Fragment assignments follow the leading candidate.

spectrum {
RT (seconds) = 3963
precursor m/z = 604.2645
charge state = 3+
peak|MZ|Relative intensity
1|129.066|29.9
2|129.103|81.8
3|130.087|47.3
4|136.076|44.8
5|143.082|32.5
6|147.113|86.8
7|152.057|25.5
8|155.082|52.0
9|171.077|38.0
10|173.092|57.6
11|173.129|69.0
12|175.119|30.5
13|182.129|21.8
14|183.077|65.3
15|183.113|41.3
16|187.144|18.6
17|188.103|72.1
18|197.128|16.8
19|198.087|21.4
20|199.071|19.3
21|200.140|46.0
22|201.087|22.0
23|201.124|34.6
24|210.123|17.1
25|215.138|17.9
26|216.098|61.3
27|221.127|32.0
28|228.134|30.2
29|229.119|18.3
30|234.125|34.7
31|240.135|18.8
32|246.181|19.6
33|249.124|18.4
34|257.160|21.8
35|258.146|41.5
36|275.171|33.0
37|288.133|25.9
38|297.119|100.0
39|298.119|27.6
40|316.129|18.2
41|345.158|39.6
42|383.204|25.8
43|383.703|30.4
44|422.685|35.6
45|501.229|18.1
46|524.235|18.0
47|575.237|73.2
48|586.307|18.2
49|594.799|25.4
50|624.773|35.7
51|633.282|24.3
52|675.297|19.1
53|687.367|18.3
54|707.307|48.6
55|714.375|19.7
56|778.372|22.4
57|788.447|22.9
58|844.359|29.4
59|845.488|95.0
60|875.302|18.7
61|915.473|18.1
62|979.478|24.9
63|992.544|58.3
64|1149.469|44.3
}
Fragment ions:
147.113 → y1
275.171 → y2
707.307 → y6
844.359 → y7
422.685 → y7^2
1149.469 → y10
575.237 → y10^2
624.773 → y11^2
675.297 → y12^2
201.087 → b2
129.103 → y1-H2O
130.087 → y1-NH3
257.160 → y2-H2O
258.146 → y2-NH3
183.077 → b2-H2O
297.119 → b3-H2O
173.092 → a2
Candidates, best first:
  EANFTVSSMHGDMEQK 0.99
Molecular formula: C74H115N21O28S2
Theoretical neutral mass: 1809.7662 Da
Mass error: +3.0 ppm
Explained intensity: 37%
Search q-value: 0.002
Stretches of unproven order: E1-A2, N3-F4, S7-M9, G11-E14

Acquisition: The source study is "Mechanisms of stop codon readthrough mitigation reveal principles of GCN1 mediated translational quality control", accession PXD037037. Organisms in this study: Caenorhabditis elegans and Homo sapiens. The digesting enzyme was trypsin. MS2 spectra: HCD, acquired on Q Exactive HF.